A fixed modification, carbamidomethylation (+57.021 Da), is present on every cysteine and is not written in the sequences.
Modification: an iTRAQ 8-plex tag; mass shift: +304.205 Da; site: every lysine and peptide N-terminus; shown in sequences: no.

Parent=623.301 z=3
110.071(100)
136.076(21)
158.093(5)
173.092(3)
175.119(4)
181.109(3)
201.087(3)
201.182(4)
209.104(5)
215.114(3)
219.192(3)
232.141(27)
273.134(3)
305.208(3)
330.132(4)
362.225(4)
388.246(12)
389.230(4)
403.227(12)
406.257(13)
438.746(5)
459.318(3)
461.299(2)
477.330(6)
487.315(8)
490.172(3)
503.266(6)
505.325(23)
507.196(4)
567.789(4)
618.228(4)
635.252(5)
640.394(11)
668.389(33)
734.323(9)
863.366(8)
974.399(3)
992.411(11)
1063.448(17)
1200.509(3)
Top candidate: TVYHAEEVQCDGR 99%
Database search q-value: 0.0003
What each peak is: H immonium at 110.071 | b3 at 668.389 | y2 at 232.141 | b2 at 505.325 | Y immonium at 136.076 | y9 at 1063.448 | b1 at 406.257 | b4++ at 403.227 | y8 at 992.411 | a3 at 640.394 | y6 at 734.323 | b2-H2O at 487.315 | y7 at 863.366 | a2 at 477.330 | b6++ at 503.266 | y5 at 635.252 | y1-NH3 at 158.093 | b5++ at 438.746 | HA internal at 209.104 | y1 at 175.119 | b7++ at 567.789 | y5-NH3 at 618.228 | y4 at 507.196 | AE internal at 201.087 | y8-H2O at 974.399 | y2-NH3 at 215.114 | HA-CO internal at 181.109 | y10 at 1200.509 | y4-NH3 at 490.172 | AE-CO internal at 173.092

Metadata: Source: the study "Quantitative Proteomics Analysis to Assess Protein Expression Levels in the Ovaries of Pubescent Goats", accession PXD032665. Taxon: Capra hircus. The study compares ovarian protein abundance between prepubertal and pubertal goats of an indigenous breed to find proteins linked to puberty onset. Left ovaries from three prepubertal and three pubertal goats were labelled with iTRAQ, pooled and analysed together by LC-MS/MS. Enzyme: trypsin. The mass spectrometer used for acquisition was Q Exactive HF.